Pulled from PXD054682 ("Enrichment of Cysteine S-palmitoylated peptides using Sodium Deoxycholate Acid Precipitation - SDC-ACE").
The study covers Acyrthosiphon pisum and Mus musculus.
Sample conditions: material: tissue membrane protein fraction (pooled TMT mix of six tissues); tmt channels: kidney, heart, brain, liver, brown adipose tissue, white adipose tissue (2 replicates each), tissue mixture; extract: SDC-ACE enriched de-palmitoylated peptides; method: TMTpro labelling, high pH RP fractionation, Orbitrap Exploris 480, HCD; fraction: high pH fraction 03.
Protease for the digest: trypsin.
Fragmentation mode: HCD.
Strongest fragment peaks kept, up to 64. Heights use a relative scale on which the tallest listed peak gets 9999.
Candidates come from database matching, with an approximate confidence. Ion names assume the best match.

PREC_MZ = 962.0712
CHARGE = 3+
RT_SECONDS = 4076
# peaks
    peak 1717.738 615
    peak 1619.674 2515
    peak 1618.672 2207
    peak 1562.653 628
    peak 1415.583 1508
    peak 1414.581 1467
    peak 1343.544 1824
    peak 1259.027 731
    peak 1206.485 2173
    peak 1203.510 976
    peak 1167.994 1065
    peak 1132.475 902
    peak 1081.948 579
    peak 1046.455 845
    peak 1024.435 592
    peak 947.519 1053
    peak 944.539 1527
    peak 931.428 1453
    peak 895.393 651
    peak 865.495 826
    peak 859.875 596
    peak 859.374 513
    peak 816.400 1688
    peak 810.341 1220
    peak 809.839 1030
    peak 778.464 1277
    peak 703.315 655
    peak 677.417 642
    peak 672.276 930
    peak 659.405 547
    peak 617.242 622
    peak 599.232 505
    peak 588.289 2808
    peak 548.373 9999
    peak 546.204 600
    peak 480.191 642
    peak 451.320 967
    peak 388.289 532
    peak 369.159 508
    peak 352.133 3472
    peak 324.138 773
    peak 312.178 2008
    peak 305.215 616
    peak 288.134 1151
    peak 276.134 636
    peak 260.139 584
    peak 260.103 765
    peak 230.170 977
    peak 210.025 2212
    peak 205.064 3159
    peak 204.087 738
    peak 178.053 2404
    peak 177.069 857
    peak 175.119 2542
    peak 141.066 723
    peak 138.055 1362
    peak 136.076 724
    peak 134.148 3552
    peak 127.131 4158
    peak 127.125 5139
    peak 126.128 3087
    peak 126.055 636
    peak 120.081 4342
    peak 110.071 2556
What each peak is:
175.119,y1 +R
312.178,y2 +H
588.289,y4 +FE
703.315,y5 +D
816.400,y6 +L
931.428,y7 +D
1046.455,y8 +D
1206.485,y9 +C[+57.0215]
1343.544,y10 +H
672.276,y10(2+)
1414.581,y11 +A
1618.672,y13 +GF
809.839,y13(2+)
1717.738,y14 +V
859.374,y14(2+)
205.064,b2 +M[+15.9949]G
352.133,b3 +F
480.191,b4 +Q
141.066,b2-CH4SO
288.134,b3-CH4SO
177.069,a2
324.138,a3
276.134,internal GFA
110.071,imm. H
120.081,imm. F
810.341,y13(2+) isotope
859.875,y14(2+) isotope
1415.583,y11 isotope
1619.674,y13 isotope
Top candidate: M[+15.9949]GFQAATDEEAVGFAHC[+57.0215]DDLDFEHR 0.99
Molecular formula: C122H174N34O44S2; Monoisotopic mass: 2883.1865 Da; Precursor error: +1.8 ppm; Explained intensity: 47%; Protein: Vesicular inhibitory amino acid transporter (Slc32a1, O35633); Organism: Mus musculus; Order not fixed by the main ion series: M1-G2, A5-A11, G13-F14, F22-E23